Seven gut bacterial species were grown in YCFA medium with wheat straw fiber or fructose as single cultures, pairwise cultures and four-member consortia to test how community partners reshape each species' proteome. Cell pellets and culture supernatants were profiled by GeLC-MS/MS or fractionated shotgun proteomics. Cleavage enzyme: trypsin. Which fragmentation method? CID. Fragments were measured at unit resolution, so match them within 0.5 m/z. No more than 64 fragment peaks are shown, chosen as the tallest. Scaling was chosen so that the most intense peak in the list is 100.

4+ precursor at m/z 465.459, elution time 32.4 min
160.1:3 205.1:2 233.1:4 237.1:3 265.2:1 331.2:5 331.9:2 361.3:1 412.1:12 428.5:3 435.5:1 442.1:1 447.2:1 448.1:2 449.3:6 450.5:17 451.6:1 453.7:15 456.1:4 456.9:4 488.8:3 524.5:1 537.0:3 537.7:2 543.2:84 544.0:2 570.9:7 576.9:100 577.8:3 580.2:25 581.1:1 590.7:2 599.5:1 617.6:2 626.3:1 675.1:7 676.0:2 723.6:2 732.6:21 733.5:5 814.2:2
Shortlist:
1. MTYDDGEKEEYHLTK, probability 0.99
Modified residues: none | Calculated monoisotopic mass: 1857.8091 Da | Intensity explained: 77% | Bonds covered: 6 of 14 | Protein match: DNA-directed RNA polymerase subunit beta (rpoB, A0A1M5ZRY5) | Protein positions: 722-736 | Order not shown by the fragments: G6-E10, Y11-K15
Fragment ions:
ion	m/z
y_5^2	331.2
y_10^3	412.1
y_11^2	675.1
y_11^3	450.5
y_12^2	732.6
y_12^3	488.8
y_13^3	543.2
y_14^3	576.9
b_2	233.1
a_2	205.1
y_9-H2O^2 or y_9-NH3^2	580.2